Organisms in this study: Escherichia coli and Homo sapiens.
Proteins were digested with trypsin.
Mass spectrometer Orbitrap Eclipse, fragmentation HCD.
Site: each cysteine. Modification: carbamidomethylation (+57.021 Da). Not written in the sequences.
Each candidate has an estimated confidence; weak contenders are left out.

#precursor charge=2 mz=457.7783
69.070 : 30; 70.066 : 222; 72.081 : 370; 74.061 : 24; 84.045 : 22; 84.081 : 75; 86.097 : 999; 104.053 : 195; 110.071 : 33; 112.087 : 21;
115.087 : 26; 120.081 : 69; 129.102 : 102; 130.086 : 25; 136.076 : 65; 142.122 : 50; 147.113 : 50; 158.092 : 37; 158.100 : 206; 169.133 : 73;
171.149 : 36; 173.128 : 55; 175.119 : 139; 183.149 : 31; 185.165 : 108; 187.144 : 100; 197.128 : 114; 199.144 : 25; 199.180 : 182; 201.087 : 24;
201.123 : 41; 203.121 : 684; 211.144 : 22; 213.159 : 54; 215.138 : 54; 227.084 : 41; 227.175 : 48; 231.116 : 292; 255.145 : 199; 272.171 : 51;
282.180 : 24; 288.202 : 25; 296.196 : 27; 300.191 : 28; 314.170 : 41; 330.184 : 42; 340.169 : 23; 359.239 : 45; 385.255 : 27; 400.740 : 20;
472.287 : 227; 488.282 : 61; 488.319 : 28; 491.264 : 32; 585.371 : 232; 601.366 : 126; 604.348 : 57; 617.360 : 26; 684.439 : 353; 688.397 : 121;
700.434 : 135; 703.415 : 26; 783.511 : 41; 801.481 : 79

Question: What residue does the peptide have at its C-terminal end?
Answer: Arginine [R].

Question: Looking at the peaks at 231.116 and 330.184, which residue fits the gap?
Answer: The gap comes to 99.068. The residue that fits is valine (V), residue mass 99.068.

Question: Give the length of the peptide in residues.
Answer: Length: 8 residues.

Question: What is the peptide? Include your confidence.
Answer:
1) MVVLSLPR [99%]

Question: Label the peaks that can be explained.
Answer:
imm(L/I) 86.097
a(2) 203.121
imm(V) 72.081
y(6) 684.439
b(2) 231.116
y(5) 585.371
y(4) 472.287
imm(P) 70.066
y(2)-NH3 255.145
imm(M) 104.053
y(1) 175.119
internal VL-CO 185.165
internal LS-CO 173.128
internal VL 213.159
y(2) 272.171
b(3) 330.184
internal LS 201.123
y(7) 783.511
y(1)-NH3 158.092
internal VV-CO 171.149
internal LP-CO 183.149
internal VLS 300.191
y(3) 385.255
internal VV 199.144
internal VLS-H2O 282.180
internal LP 211.144
imm(R-NH3) 112.087